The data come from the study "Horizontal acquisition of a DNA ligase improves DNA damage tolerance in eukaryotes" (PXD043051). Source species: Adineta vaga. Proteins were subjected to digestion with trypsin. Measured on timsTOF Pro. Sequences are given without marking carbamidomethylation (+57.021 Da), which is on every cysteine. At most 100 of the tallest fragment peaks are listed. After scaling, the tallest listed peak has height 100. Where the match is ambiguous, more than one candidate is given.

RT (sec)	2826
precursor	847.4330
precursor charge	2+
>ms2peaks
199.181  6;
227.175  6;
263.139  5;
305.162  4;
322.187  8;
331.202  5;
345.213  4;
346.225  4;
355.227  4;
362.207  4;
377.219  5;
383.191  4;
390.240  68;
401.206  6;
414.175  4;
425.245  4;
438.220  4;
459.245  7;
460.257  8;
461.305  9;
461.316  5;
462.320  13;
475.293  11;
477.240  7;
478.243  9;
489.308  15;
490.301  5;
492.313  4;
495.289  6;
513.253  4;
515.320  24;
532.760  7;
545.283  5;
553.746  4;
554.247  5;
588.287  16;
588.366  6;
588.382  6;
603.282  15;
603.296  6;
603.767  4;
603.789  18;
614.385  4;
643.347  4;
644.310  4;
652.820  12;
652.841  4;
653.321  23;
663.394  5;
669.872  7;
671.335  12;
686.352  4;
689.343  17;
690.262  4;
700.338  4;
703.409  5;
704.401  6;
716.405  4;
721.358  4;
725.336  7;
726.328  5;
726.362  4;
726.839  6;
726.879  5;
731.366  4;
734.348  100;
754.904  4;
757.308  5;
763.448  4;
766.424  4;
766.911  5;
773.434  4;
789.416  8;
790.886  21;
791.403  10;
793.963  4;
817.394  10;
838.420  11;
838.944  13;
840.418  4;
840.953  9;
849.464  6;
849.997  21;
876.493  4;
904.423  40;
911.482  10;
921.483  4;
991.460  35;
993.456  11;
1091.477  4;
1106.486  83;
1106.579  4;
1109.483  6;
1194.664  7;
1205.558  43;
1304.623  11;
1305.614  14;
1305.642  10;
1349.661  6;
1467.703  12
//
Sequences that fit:
1. LLYVVDSSQTEHFR	weak, 50%
2. ILYVVDSSQTEHFR	weak, 50%
Mass alone cannot separate the I and L versions.
Precursor neutral mass: 1692.851 Da
Assigned peaks under the best match:
199.181 → a2
227.175 → b2
263.139 → internal YV
305.162 → y2-NH3
322.187 → y2
362.207 → internal YVV
390.240 → b3
401.206 → internal VVDS
414.175 → internal EHF
459.245 → y3
461.316 → a4
475.293 → internal LYVV
489.308 → b4
553.746 → y9++
554.247 → y9++ isotope
588.287 → y4
588.382 → b5
603.282 → y10++
603.789 → y10++ isotope
644.310 → y11-NH3++
652.820 → y11++
671.335 → y5-H2O
689.343 → y5
703.409 → b6
725.336 → y12-H2O++
734.348 → y12++
790.886 → y13++
817.394 → y6
838.420 → precursor-H2O++
904.423 → y7
991.460 → y8
1106.486 → y9
1106.579 → b10
1205.558 → y10
1304.623 → y11
1467.703 → y12